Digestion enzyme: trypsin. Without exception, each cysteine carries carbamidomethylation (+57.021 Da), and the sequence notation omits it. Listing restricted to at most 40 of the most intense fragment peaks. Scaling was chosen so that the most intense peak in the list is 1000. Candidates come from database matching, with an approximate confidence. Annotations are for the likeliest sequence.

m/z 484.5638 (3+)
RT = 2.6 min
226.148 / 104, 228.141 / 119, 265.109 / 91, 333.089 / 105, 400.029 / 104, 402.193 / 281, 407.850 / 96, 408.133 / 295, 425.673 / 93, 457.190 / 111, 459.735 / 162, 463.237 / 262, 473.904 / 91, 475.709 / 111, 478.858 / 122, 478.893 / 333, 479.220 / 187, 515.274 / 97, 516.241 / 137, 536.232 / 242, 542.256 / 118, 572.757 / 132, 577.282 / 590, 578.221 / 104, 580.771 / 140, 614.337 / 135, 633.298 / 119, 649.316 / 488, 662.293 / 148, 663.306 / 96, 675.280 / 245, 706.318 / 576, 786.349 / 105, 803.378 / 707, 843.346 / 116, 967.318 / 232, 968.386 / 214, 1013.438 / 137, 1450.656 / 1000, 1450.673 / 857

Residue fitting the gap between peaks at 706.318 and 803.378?
That is a gap of 97.060, so it matches proline (P) (residue mass 97.053).

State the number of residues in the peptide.
11 amino acid residues.

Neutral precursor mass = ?
1450.670 Da, obtained as 3 × (m/z − 1.00728).

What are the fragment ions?
463.237 y3; 577.282 y4; 706.318 y5; 803.378 y6; 402.193 y6++; 516.241 y8++; 580.771 y9++; 662.293 y10++; 536.232 b4; 649.316 b5; 786.349 y6-NH3; 478.893 p-NH3+++

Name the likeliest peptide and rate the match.
* KYEDLPENCRK: confident

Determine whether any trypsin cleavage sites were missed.
Yes: after K1 and R10 (2 in all).

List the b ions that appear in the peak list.
b4 and b5.

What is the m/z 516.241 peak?
The peak at m/z 516.241 is the ion y8++, which here means the last 8 residues (DLPENCRK), charge 2+.

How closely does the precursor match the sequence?
Theoretical m/z 484.5698; mass error -12.3 ppm.